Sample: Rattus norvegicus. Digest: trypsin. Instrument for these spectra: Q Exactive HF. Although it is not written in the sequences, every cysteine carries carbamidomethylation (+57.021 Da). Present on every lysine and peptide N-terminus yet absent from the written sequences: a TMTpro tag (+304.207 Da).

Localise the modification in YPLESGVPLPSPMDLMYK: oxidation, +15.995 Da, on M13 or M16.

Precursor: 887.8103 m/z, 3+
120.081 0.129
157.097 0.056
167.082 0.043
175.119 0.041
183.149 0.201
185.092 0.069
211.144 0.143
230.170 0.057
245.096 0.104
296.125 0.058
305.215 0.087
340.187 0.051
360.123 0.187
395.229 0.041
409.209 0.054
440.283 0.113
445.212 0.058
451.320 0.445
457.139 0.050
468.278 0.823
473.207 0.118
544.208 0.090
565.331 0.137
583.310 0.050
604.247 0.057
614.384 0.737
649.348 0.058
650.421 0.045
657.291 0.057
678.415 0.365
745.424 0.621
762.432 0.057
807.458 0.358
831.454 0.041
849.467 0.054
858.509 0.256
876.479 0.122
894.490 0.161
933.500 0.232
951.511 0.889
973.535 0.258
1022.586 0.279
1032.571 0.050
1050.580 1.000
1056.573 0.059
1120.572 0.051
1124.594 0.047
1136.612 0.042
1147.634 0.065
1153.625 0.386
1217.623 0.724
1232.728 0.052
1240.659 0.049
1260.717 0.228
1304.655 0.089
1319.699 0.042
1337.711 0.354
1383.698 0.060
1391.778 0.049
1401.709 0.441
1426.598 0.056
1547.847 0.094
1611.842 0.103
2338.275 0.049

It is M13, and not M16, that fits y3 at 745.424, y4 at 858.509 and y5 at 973.535. Localized to M13: YPLESGVPLPSPM[Oxidation]DLMYK.

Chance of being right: 99%
Peak identities:
  451.32 y1
  614.38 y2
  745.42 y3
  858.51 y4
  973.54 y5
  1120.57 y6
  1217.62 y7
  1304.66 y8
  1401.71 y9
  1611.84 y11
  468.28 b1
  565.33 b2
  678.42 b3
  807.46 b4
  894.49 b5
  951.51 b6
  1050.58 b7
  1147.63 b8
  1260.72 b9
  1056.57 y6-CH4SO
  1153.63 y7-CH4SO
  1240.66 y8-CH4SO
  1337.71 y9-CH4SO
  1383.70 y9-H2O
  1547.85 y11-CH4SO
  876.48 b5-H2O
  933.50 b6-H2O
  1032.57 b7-H2O
  440.28 a1
  650.42 a3
  1022.59 a7
  1232.73 a9
  157.10 internal GV
  167.08 internal PS-H2O
  183.15 internal PL-CO
  185.09 internal PS
  211.14 internal PL
  245.10 internal PM[Oxidation]
  340.19 internal PLE
  360.12 internal PM[Oxidation]D
  395.23 internal PLPS
  473.21 internal PM[Oxidation]DL
  544.21 internal PSPM[Oxidation]D
  583.31 internal PLESGV
  604.25 internal PM[Oxidation]DLM
  657.29 internal PSPM[Oxidation]DL
  305.22 cleaved tag